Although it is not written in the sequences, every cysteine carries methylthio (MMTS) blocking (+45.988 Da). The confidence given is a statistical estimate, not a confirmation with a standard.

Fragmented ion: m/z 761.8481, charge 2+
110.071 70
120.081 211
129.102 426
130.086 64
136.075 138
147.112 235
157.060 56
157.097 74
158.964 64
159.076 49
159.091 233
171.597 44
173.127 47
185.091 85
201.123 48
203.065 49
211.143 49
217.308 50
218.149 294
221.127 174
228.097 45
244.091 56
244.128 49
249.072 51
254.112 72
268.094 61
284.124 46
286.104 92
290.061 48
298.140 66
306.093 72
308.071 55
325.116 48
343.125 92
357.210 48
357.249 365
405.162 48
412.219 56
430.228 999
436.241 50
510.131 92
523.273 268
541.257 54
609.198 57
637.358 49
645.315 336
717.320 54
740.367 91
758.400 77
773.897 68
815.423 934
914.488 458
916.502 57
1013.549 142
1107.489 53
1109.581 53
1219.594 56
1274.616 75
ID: DSTGCVVGLSQPDAK - 99%
Formula: C61H103N17O24S2; Calculated mass: 1521.6803 Da; Explained intensity: 64%; Bonds covered: 9 of 14; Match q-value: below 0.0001; Observed mass: 1521.682 Da; Order taken from the database: D1-S2, T3-C5, S10-Q11, P12-D13
Peaks accounted for:
  129.10 y1-H2O
  130.09 y1-NH3
  147.11 y1
  157.10 int VG
  159.08 int TG
  201.12 y2-NH3
  203.07 b2
  218.15 y2
  249.07 int CV
  284.12 int PDA
  286.10 b3-H2O
  290.06 int TGC-H2O
  306.09 int GCV
  308.07 int TGC
  343.13 b4-H2O
  357.21 int VGLS
  405.16 int GCVV
  412.22 y4-H2O
  430.23 y4
  510.13 b5
  541.26 y5-NH3
  609.20 b6
  645.32 y6
  758.40 y7
  815.42 y8
  914.49 y9
  1013.55 y10

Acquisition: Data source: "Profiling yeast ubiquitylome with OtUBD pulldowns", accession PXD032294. The sample material stems from Saccharomyces cerevisiae. Sample details: material: whole cell lysate, affinity pulldown eluate; medium: YPD; time: mid-exponential phase. Cleaved with trypsin. Spectra from Q Exactive.